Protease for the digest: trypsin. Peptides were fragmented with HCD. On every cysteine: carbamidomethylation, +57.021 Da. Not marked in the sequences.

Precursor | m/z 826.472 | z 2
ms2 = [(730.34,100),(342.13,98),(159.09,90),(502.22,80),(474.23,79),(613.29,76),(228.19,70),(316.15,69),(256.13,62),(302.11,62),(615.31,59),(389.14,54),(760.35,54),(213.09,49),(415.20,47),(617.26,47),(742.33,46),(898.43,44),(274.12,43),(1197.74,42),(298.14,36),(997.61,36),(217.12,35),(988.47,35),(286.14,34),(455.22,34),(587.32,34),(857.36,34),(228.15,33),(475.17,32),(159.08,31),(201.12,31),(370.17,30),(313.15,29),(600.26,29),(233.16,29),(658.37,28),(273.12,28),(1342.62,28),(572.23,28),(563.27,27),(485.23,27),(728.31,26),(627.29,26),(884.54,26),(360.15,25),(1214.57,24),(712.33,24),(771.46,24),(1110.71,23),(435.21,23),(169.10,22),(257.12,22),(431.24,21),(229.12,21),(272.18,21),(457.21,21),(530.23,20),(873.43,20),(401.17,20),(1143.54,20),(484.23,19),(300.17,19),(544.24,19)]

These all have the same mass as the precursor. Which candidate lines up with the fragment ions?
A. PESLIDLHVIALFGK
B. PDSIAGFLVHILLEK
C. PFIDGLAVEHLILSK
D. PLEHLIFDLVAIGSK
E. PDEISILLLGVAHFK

Result: E, PDEISILLLGVAHFK. Count of matched b and y ions: 2 for A, 1 for B, 0 for C, 0 for D and 10 for E.

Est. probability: 0.99
Ion assignments:
- b2, 213.09
- b3, 342.13
- y3, 431.24
- b4, 455.22
- y6, 658.37
- y7, 771.46
- y8, 884.54
- y9, 997.61
- y10, 1110.71
- y11, 1197.74